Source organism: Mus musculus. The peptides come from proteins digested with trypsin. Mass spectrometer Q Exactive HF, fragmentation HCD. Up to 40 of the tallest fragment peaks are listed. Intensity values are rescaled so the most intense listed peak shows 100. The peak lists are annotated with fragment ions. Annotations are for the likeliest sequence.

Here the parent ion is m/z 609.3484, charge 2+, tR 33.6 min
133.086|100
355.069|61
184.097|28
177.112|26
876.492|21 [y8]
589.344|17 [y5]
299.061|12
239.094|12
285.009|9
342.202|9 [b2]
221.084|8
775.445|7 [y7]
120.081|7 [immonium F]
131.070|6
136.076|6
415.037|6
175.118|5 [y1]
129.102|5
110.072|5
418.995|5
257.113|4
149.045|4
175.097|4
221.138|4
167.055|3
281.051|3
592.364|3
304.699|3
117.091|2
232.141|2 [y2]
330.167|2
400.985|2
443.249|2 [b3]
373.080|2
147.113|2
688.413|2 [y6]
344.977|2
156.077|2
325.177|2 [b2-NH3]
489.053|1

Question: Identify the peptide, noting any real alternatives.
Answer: LK(succ)TSVPFLGR
Certainty: secure
Runners-up: nothing close

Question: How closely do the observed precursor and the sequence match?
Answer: The calculated value is m/z 609.3481, and the resulting error is +0.6 ppm.

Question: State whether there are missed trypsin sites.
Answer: None.